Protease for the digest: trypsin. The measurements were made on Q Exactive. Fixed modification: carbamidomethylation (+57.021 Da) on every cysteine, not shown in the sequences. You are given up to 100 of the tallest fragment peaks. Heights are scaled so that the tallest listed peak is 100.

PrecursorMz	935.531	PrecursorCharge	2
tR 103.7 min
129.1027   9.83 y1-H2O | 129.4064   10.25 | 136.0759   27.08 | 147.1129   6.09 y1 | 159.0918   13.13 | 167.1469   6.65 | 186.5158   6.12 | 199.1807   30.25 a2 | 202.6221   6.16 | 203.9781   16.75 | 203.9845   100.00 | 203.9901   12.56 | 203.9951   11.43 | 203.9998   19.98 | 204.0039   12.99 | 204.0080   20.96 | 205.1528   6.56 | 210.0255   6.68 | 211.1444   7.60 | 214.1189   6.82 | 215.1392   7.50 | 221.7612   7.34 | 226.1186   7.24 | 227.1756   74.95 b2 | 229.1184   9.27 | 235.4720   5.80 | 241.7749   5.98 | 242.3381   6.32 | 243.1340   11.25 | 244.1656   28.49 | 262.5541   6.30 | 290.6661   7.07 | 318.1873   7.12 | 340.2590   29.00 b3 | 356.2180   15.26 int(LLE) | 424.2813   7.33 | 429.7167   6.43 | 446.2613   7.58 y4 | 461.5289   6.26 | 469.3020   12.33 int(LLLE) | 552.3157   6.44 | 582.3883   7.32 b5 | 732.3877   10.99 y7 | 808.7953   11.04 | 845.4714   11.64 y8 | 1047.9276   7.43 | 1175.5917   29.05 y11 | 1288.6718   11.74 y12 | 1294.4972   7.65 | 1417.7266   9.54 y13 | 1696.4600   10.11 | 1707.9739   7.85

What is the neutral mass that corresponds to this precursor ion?
First m/z − 1.00728, then × 2: 1869.047 Da.

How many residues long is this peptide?
17 residues in total.

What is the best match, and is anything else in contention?
LLLLEISNEITNADLAK
Certainty: 99%

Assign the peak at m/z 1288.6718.
The ion observed at m/z 1288.6718 is y12. It represents the last 12 residues (ISNEITNADLAK), charge 1+.

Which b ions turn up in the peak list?
b2, b3 and b5.